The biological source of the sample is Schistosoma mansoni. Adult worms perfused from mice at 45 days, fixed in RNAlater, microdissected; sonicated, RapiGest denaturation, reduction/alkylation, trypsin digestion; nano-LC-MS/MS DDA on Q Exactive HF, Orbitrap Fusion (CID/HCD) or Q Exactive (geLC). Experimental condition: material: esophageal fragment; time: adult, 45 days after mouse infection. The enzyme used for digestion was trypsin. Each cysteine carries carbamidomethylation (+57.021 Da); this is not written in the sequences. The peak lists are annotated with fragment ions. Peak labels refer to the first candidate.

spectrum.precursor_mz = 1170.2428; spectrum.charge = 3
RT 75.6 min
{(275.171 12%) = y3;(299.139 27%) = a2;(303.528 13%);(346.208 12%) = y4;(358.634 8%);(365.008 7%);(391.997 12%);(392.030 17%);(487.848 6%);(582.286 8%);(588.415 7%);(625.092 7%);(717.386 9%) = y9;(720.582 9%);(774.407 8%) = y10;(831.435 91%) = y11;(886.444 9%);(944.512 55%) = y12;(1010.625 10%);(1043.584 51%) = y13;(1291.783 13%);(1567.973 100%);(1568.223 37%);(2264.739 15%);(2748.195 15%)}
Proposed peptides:
1) YYSNDELAGIVNESKYDYDLIVIGGGSGGLAAGK (prob. 60%)